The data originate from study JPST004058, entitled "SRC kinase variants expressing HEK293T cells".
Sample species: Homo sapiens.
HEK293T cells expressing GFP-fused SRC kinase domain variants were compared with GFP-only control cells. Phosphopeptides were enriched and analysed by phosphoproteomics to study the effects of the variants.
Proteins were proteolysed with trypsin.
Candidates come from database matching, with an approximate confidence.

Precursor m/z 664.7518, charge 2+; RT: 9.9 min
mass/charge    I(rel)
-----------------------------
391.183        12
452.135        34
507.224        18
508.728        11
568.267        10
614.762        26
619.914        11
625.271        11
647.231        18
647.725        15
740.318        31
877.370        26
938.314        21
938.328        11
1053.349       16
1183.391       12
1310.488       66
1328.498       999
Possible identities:
1. AY(ph)HHSFDDEK, probability 90%
Mods: phosphorylation on Y2
Calculated monoisotopic mass: 1327.4870 Da
Precursor mass error: +1.5 ppm
Cleavages seen: 4 of 9
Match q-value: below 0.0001
Species: Homo sapiens
Neutral mass: 1327.489 Da
Annotation:
  391.183 y3
  452.135 b3
  740.318 y6
  877.370 y7
  938.314 b7
  1053.349 b8
  1328.498 p